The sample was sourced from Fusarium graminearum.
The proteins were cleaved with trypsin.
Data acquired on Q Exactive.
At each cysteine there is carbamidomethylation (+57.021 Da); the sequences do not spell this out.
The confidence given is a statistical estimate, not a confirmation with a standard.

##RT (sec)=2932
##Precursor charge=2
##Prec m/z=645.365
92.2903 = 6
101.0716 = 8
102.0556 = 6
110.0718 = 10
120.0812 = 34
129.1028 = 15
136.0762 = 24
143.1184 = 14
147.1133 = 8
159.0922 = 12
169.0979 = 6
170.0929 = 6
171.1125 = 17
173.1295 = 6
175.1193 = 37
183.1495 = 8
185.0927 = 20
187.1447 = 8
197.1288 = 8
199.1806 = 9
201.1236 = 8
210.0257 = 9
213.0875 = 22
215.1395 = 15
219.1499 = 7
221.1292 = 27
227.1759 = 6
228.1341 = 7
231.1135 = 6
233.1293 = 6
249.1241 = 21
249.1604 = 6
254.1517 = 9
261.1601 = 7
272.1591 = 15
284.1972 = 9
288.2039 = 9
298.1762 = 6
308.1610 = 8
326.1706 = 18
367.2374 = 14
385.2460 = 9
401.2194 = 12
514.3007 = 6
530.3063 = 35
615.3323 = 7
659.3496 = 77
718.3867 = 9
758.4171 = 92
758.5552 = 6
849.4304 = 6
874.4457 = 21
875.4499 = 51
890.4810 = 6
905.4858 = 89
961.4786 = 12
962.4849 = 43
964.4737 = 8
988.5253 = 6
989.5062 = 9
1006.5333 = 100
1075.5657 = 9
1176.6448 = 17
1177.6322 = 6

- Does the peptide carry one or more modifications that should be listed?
  No.

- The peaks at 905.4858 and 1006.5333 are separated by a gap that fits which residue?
  Gap 101.0475: threonine (T), residue mass 101.0477.

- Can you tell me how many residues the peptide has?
  It has 11 residues.

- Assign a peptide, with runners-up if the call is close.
  LGITFVEQNIR (confidence 99%)

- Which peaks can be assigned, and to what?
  {"y8": 1006.5333, "y6": 758.4171, "y7": 905.4858, "y5": 659.3496, "y1": 175.1193, "y4": 530.3063, "Imm-F": 120.0812, "internal TF-CO": 221.1292, "internal TF": 249.1241, "b2": 171.1125, "y10": 1176.6448, "internal IT": 215.1395, "internal GIT": 272.1591, "a2": 143.1184, "b4-H2O": 367.2374, "internal GIT-H2O": 254.1517, "y2": 288.2039, "b3": 284.1972, "b4": 385.2460, "y8-NH3": 989.5062, "internal IT-H2O": 197.1288, "internal IT-CO": 187.1447, "Imm-Q": 101.0716, "internal NI": 228.1341, "y8-H2O": 988.5253, "internal TF-H2O": 231.1135, "b5-H2O": 514.3007, "Imm-E": 102.0556}

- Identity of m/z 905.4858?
  The peak at m/z 905.4858 is y7: the last 7 residues (FVEQNIR), charge 1+.